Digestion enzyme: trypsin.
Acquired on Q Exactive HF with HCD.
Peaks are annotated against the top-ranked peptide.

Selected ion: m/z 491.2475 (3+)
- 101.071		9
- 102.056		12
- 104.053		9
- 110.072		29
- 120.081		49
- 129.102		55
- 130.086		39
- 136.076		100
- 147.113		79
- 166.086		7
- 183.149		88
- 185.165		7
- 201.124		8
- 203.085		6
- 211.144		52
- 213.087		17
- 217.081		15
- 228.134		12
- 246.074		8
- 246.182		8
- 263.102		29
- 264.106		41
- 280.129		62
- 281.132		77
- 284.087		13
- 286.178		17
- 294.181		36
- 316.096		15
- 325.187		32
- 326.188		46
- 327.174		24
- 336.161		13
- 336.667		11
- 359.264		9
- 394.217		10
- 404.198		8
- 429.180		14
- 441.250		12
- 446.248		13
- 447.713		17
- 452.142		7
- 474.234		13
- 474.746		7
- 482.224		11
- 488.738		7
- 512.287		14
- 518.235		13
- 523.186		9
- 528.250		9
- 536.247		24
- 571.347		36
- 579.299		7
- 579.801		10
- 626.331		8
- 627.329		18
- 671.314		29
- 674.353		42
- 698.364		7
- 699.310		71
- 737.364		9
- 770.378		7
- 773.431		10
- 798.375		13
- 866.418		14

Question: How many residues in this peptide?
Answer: It has 12 residues.

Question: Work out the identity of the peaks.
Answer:
a1	102.056
y1-H2O	129.102
y1-NH3	130.086
Imm-Y	136.076
y1	147.113
y2	246.182
y5(2+)	286.178
int(CPD)	316.096
y3	359.264
int(CPDL)	429.180
b4-H2O	518.235
b4	536.247
y5	571.347
a5	671.314
y6	674.353
b5	699.310
y7	773.431
b6	798.375

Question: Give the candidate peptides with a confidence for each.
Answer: {"ERYSYVCPDLVK": 0.99}

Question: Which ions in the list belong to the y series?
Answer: y1, y2, y3, y5, y6 and y7.